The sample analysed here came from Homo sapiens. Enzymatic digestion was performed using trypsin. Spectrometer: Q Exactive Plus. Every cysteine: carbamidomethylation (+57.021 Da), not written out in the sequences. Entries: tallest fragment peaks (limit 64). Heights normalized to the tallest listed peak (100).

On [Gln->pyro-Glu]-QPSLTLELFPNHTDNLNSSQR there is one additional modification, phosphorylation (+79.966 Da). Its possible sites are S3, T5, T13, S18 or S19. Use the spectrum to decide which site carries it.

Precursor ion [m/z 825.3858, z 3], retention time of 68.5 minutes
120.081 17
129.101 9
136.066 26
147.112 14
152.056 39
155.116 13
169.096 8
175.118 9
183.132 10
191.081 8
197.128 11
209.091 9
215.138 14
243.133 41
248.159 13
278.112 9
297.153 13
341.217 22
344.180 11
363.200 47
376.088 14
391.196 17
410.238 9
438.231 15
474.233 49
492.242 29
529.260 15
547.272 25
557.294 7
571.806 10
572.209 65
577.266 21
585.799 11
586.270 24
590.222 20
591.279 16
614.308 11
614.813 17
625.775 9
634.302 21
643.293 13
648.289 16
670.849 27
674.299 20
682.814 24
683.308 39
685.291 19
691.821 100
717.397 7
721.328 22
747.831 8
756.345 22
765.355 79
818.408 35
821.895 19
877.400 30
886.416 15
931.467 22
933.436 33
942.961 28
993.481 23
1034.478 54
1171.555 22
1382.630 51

There is a fit between b(3) at 376.088 and y(17)++ at 993.481 and S3, and none between b(3) at 376.088 and y(17)++ at 993.481 and T5. S3 fits y(12)++ at 691.821, y(13)++ at 765.355 and y(9) at 1034.478; the alternative, T13, fails to. The site that agrees with y(12)++ at 691.821, y(13)++ at 765.355 and y(9) at 1034.478 is S3 and not S18. [Gln->pyro-Glu]-QPS[Phospho]LTLELFPNHTDNLNSSQR, with S3 as the site.

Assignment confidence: 99%
Matched peaks: 120.081 F immonium; 175.118 y(1); 191.081 b(2)-H2O; 197.128 int(LT-H2O); 209.091 b(2); 215.138 int(LT); 243.133 int(LE); 278.112 b(3)-H3PO4; 344.180 int(TLE); 376.088 b(3); 391.196 b(4)-H3PO4; 492.242 b(5)-H3PO4; 572.209 b(5)-H2O; 577.266 y(10)-H2O++; 586.270 y(10)++; 590.222 b(5); 591.279 y(5); 643.293 y(11)++; 682.814 y(12)-H2O++; 683.308 y(12)-NH3++; 685.291 b(6)-H2O; 691.821 y(12)++; 756.345 y(13)-H2O++; 765.355 y(13)++; 818.408 y(7); 821.895 y(14)++; 877.400 y(15)-H2O++; 886.416 y(15)++; 933.436 y(8); 942.961 y(16)++; 993.481 y(17)++; 1034.478 y(9); 1171.555 y(10); 1382.630 y(12)